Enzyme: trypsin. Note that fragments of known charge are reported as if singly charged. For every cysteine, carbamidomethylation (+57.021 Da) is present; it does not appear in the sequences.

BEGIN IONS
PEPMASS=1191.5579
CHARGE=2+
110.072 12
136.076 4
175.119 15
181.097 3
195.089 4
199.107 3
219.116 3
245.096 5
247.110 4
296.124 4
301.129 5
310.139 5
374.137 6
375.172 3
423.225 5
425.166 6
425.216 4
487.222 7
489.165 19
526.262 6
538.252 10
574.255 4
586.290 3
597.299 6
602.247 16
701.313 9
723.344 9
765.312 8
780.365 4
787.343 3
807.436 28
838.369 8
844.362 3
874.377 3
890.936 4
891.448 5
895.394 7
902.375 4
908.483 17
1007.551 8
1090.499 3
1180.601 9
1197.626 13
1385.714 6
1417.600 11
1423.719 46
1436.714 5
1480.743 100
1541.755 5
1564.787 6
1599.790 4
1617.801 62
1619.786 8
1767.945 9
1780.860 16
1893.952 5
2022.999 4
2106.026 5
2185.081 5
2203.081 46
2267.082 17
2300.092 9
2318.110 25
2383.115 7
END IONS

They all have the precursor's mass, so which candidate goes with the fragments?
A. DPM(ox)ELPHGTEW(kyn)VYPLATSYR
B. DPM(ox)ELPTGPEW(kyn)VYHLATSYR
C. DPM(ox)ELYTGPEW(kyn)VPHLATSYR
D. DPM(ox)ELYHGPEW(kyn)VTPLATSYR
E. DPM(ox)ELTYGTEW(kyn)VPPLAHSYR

Which one? D, DPM(ox)ELYHGPEW(kyn)VTPLATSYR.

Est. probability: 90%
Assignments: 110.072 immonium H | 136.076 immonium Y | 175.119 y1 | 181.097 int TP-H2O | 195.089 int HG | 199.107 int TP | 245.096 int PM(ox) | 296.124 b3-CH4SO | 301.129 int YH | 374.137 int PM(ox)E | 425.166 b4-CH4SO | 425.216 y3 | 487.222 int PM(ox)EL | 489.165 b4 | 526.262 y4 | 538.252 b5-CH4SO | 574.255 a5 | 597.299 y5 | 602.247 b5 | 701.313 b6-CH4SO | 765.312 b6 | 787.343 int PM(ox)ELYH | 807.436 y7 | 838.369 b7-CH4SO | 874.377 a7 | 890.936 y15++ | 895.394 b8-CH4SO | 902.375 b7 | 908.483 y8 | 1007.551 y9 | 1180.601 y10-NH3 | 1197.626 y10 | 1423.719 y12 | 1480.743 y13 | 1599.790 y14-H2O | 1617.801 y14 | 1780.860 y15 | 1893.952 y16 | 2022.999 y17 | 2106.026 y18-CH4SO | 2203.081 y19-CH4SO | 2267.082 y19